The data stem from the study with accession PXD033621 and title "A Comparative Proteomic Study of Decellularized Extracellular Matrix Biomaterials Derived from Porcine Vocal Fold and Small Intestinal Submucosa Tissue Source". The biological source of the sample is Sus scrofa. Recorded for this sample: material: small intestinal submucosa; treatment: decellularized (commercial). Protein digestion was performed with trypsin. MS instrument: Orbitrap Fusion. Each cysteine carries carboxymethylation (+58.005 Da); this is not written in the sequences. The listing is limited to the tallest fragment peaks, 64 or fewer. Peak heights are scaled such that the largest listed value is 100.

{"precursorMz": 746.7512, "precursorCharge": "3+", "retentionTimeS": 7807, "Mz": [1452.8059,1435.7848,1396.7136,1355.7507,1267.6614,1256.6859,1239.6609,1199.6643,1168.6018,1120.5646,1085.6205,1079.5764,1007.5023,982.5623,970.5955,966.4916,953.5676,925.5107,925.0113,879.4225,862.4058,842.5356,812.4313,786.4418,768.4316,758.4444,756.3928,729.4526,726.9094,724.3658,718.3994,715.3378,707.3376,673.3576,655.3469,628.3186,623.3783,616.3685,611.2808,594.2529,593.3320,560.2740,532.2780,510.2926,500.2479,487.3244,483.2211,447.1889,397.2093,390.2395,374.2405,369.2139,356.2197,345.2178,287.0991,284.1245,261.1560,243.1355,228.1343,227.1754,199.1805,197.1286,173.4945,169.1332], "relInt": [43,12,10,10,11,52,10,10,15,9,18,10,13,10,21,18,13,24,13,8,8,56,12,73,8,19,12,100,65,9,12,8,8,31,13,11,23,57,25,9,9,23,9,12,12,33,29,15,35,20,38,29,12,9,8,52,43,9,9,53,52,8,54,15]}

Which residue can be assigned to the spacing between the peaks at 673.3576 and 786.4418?
Observed difference: 113.0842. Matching residue: leucine or isoleucine (L/I). Residue mass: 113.0841.

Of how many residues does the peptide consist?
Residues: 20.

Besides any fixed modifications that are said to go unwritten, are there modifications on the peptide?
None to report.

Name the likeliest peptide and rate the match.
LLYPADIPVGNDQLLEILNK
Confidence in the match: 99%
Could also be: -

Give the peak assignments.
  729.4526 y6
  786.4418 b7
  726.9094 y13++
  616.3685 y5
  842.5356 y7
  227.1754 b2
  199.1805 a2
  284.1245 internal PAD
  1256.6859 y11
  1452.8059 y13
  261.1560 y2
  374.2405 y3
  397.2093 internal PADI
  487.3244 y4
  673.3576 b6
  483.2211 internal PVGND
  611.2808 internal PVGNDQ
  925.5107 y17++ 13C
  970.5955 y8
  390.2395 b3
  758.4444 a7
  1085.6205 y9
  447.1889 internal YPAD
  169.1332 internal PV-CO
  925.0113 y17++
  655.3469 b6-H2O
  953.5676 y8-NH3
  1435.7848 y13-NH3
  356.2197 internal LLE
  718.3994 y13-NH3++
  982.5623 b9
  1239.6609 y11-NH3
  1396.7136 b13
  1355.7507 y12
  1199.6643 y10
  593.3320 internal PADIPV
  228.1343 internal LN
  243.1355 internal LE
  768.4316 b7-H2O
  197.1286 internal PV
  287.0991 internal GND

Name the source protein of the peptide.
Periostin (POSTN, A0A8D1DPX1), residues 627 to 646 (other genes whose proteins hold it: 4).